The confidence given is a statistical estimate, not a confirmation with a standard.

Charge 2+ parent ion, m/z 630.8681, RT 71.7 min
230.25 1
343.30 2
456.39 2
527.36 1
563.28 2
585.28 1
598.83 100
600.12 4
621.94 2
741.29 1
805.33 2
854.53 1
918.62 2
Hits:
1) [TMT6plex]-LIAAGM[Oxidation]NVAR (confidence 0.90)
Modifications: a TMT 6/10/11-plex tag on the N-terminus and oxidation on M6; Calculated mass: 1259.7223 Da; Precursor error: -0.5 ppm; Share of listed intensity explained: 91%; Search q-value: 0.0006; Neutral mass: 1259.722 Da; Order not shown by the fragments: G5-R10
What each peak is: 343.30 -> b1, 456.39 -> b2, 598.83 -> b4, 621.94 -> parent-H2O^2+, 805.33 -> y8, 918.62 -> y9

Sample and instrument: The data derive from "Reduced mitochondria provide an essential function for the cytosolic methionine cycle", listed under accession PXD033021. The sample analysed here came from Paratrimastix pyriformis. Digestion of the proteins employed trypsin. MS instrument: Orbitrap Fusion | fragmentation: CID. Fragment tolerance: 0.5 m/z.